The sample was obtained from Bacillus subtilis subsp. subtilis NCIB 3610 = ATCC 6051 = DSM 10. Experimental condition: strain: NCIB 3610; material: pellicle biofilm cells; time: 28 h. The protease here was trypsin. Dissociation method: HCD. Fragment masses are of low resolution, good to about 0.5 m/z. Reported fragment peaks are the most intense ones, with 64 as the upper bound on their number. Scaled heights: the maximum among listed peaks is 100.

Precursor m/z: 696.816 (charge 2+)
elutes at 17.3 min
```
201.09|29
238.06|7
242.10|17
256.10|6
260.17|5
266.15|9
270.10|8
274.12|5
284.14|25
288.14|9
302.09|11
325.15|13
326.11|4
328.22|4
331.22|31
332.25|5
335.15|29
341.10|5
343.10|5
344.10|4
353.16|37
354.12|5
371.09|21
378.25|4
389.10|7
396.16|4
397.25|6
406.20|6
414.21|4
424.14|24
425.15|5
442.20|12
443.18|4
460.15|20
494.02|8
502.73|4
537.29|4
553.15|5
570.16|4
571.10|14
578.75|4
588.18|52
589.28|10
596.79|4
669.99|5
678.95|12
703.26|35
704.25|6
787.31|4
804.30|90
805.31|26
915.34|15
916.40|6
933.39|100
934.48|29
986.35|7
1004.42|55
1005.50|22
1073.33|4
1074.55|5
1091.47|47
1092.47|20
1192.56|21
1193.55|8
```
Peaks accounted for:
y8 933.39
y7 804.30
y9 1004.42
y5 588.18
y10 1091.47
y6 703.26
y3 331.22
y8 iso1 934.48
b2 201.09
b8 805.31
b3-H2O 284.14
y9 iso1 1005.50
b4-H2O 371.09
y11 1192.56
y10 iso1 1092.47
b5 or y4 460.15
b9-H2O or y8-H2O 915.34
b5-H2O or y4-H2O 442.20
b3 302.09
y11 iso1 1193.55
b4 389.10
y9-H2O 986.35
y2-H2O 256.10
y6 iso1 704.25
y11++ 596.79
y9++ 502.73
Likeliest peptide: EATSAETDQEGVR (99%)
Modified residues: none
Explained intensity: 69%
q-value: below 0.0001
Source protein: 2-amino-4-hydroxy-6-hydroxymethyldihydropteridine pyrophosphokinase (folK, P29252)
Position in protein: 139-151
Taxon: Bacillus subtilis
Observed mass: 1391.617 Da
Order taken from the database: E1-A2, Q9-E10, G11-R13